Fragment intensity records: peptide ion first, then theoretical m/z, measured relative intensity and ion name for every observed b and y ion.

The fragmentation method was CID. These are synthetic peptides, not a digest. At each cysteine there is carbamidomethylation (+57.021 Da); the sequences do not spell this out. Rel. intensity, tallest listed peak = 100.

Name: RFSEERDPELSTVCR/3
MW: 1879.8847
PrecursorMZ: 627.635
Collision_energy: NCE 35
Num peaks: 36
196.108 1 b3++
217.613 1 y3++
268.136 1 y4++
304.177 1 b2
325.151 1 b5++
335.150 1 y2
368.195 1 y6++
391.209 1 b3
403.201 6 b6++
432.716 1 y7++
434.218 2 y3
460.715 100 b7++
481.242 2 y8++
509.241 1 b8++
520.251 19 b4
535.266 4 y4
538.756 1 y9++
573.762 8 b9++
616.806 6 y10++
622.298 21 y5
630.304 1 b10++
649.294 6 b5
681.328 39 y11++
724.344 2 b12++
735.382 9 y6
745.849 1 y12++
773.878 4 b13++
789.365 4 y13++
805.395 1 b6
853.894 9 b14++
862.899 18 y14++
864.424 3 y7
920.422 1 b7
961.477 55 y8
1017.475 1 b8
1076.504 2 y9

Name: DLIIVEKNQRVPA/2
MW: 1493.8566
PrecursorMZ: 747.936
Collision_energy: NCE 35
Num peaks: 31
229.118 17 b2
286.176 2 y3
342.202 55 b3
406.741 2 y7++
442.277 11 y4
455.286 33 b4
463.271 1 b8++
471.262 4 y8++
520.796 8 y9++
527.301 4 b9++
554.355 18 b5
570.336 22 y5
577.338 32 y10++
605.351 58 b10++
633.880 20 y11++
654.885 100 b11++
683.397 15 b6
684.379 72 y6
690.422 30 y12++
703.412 8 b12++
811.492 2 b7
812.474 51 y7
925.535 8 b8
941.516 66 y8
1040.585 60 y9
1053.594 4 b9
1153.669 23 y10
1209.695 7 b10
1266.753 2 y11
1308.763 27 b11
1379.837 1 y12

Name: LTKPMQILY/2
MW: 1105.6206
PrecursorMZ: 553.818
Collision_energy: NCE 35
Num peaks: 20
182.081 31 y1
215.139 9 b2
295.165 40 y2
343.234 20 b3
350.197 1 b6++
406.739 37 b7++
408.249 9 y3
440.287 10 b4
446.752 1 y7++
463.281 100 b8++
497.276 2 y8++
536.308 10 y4
571.327 5 b5
667.348 1 y5
699.386 23 b6
764.401 38 y6
812.470 90 b7
892.496 24 y7
925.554 84 b8
993.544 3 y8

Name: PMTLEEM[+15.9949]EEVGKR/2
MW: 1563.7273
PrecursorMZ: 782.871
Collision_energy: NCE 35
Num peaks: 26
303.214 8 y2
330.148 6 b3
359.198 3 y6++
360.235 37 y3
443.232 8 b4
459.304 45 y4
497.237 18 y8++
572.275 21 b5
588.346 23 y5
618.300 42 y10++
668.824 100 y11++
695.815 23 b12++
701.317 39 b6
717.389 58 y6
734.345 51 y12++
848.353 5 b7
864.424 21 y7
977.395 3 b8
993.467 61 y8
1106.438 9 b9
1122.510 55 y9
1205.506 28 b10
1235.594 25 y10
1262.528 5 b11
1336.641 23 y11
1390.623 20 b12

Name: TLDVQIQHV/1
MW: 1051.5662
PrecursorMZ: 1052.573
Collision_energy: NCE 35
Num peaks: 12
330.166 4 b3
383.204 8 y3
429.234 4 b4
496.288 15 y4
557.293 11 b5
624.346 10 y5
670.377 24 b6
723.415 48 y6
798.436 15 b7
838.442 15 y7
935.495 100 b8
951.526 1 y8

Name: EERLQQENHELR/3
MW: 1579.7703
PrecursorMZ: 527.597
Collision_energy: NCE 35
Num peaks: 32
175.119 12 y1
208.100 1 b3++
209.126 1 y3++
259.092 3 b2
277.656 33 y4++
288.203 100 y2
334.677 55 y5++
392.701 4 b6++
399.199 12 y6++
415.194 10 b3
417.246 55 y3
457.222 5 b7++
463.228 8 y7++
514.244 4 b8++
527.257 2 y8++
528.278 1 b4
554.305 51 y4
582.773 35 b9++
583.799 17 y9++
647.295 62 b10++
656.336 24 b5
661.850 12 y10++
668.347 55 y5
703.837 17 b11++
726.371 9 y11++
784.395 15 b6
797.390 24 y6
913.437 25 b7
925.449 7 y7
1027.480 12 b8
1053.507 1 y8
1164.539 1 b9